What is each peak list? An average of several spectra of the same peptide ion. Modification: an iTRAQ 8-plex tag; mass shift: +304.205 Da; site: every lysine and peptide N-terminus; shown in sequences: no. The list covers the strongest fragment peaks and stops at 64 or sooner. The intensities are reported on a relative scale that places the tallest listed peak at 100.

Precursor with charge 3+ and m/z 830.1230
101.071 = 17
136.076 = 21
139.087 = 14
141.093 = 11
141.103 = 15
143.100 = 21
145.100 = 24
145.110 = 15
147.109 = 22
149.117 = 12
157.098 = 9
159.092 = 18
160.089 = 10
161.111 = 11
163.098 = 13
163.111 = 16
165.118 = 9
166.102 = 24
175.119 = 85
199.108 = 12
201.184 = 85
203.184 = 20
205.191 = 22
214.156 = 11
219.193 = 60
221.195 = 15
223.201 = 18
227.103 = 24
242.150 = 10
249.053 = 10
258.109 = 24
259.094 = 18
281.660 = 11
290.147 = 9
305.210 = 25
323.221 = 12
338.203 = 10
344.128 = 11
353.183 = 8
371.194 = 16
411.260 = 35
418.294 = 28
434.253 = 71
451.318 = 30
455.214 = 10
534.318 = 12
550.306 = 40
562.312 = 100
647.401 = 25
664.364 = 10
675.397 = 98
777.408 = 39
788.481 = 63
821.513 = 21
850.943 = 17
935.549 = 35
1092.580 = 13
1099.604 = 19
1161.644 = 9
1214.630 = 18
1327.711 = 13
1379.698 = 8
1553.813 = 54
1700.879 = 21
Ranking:
* EQIIFPEIDYDKVDR - 99%
Modified residues: only the fixed ones
Molecular formula: C99[13C]14H178N26[15N]2O34
Calculated monoisotopic mass: 2487.3471 Da
Source protein: Large ribosomal subunit protein uL5 (rplE, P62399)
Organism: Escherichia coli
Order not shown by the fragments: P6-E7, Y10-D11, K12-V13
Marked peaks: 562.312 -> b2, 675.397 -> b3, 175.119 -> y1, 434.253 -> b1, 788.481 -> b4, 1553.813 -> y10, 550.306 -> y6 2+, 777.408 -> y10 2+, 411.260 -> y4 2+, 935.549 -> b5, 305.210 -> cleaved tag, 647.401 -> a3, 227.103 -> int PE, 821.513 -> y4, 136.076 -> imm. Y, 1700.879 -> y11, 1099.604 -> y6, 1214.630 -> y7, 850.943 -> y11 2+, 101.071 -> imm. Q, 1327.711 -> y8, 199.108 -> int PE-CO, 534.318 -> a2, 214.156 -> int QI-CO, 455.214 -> int PEID, 664.364 -> y8 2+, 242.150 -> int QI, 290.147 -> y2, 1161.644 -> b7

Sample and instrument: Material from Escherichia coli was analysed. Peptides were fragmented with HCD.